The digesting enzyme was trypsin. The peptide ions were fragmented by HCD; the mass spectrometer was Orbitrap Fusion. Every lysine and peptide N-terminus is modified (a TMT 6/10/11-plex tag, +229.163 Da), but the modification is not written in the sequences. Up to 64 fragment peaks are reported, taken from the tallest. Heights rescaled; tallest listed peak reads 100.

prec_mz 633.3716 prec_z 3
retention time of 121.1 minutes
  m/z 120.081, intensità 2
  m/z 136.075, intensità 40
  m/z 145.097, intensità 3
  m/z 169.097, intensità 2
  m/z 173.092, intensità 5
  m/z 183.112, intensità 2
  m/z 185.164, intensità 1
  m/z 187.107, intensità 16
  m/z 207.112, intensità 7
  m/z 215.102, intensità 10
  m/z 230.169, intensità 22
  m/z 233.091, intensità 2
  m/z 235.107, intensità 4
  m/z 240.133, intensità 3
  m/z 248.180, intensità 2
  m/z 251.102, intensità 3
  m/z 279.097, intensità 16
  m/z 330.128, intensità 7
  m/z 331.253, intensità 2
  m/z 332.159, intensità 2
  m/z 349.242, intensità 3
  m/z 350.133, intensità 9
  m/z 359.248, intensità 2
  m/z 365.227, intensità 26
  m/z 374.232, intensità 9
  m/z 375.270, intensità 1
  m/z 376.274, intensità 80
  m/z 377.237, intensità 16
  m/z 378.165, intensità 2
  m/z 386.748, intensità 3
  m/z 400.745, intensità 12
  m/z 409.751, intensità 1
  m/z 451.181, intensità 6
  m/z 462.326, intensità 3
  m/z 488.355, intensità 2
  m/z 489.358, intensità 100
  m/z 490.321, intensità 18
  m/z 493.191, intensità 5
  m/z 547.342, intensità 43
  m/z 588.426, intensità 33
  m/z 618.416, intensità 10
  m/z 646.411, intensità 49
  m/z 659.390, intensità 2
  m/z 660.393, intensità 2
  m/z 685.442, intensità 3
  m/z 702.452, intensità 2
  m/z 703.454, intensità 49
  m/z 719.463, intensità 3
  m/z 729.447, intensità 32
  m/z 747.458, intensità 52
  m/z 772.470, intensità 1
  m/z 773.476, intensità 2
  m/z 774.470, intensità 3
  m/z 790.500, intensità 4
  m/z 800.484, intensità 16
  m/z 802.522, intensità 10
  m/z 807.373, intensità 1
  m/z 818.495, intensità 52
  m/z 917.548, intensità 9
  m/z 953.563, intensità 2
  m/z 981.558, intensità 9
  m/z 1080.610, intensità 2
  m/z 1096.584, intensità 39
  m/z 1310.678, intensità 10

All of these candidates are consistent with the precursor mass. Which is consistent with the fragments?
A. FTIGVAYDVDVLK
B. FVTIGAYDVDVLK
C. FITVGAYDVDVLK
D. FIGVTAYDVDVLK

FIGVTAYDVDVLK, candidate D. Matched b and y fragment ions: 13 for A, 13 for B, 14 for C and 16 for D.

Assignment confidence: 99%
Peak labels: 376.27 y_1, 489.36 y_2, 588.43 y_3, 703.45 y_4, 802.52 y_5, 917.55 y_6, 1080.61 y_7, 377.24 b_1, 490.32 b_2, 547.34 b_3, 646.41 b_4, 747.46 b_5, 818.50 b_6, 981.56 b_7, 1096.58 b_8, 1310.68 b_10, 359.25 y_1-NH3, 685.44 y_4-H2O, 729.45 b_5-H2O, 800.48 b_6-H2O, 349.24 a_1, 462.33 a_2, 618.42 a_4, 719.46 a_5, 790.50 a_6, 953.56 a_7, 145.10 int(TA-CO), 173.09 int(TA), 187.11 int(DV-CO), 207.11 int(AY-CO), 215.10 int(DV), 235.11 int(AY), 251.10 int(YD-CO), 279.10 int(YD), 330.13 int(DVD), 350.13 int(AYD), 378.17 int(YDV), 451.18 int(TAYD), 493.19 int(YDVD), 120.08 immonium F, 136.08 immonium Y, 230.17 tag ion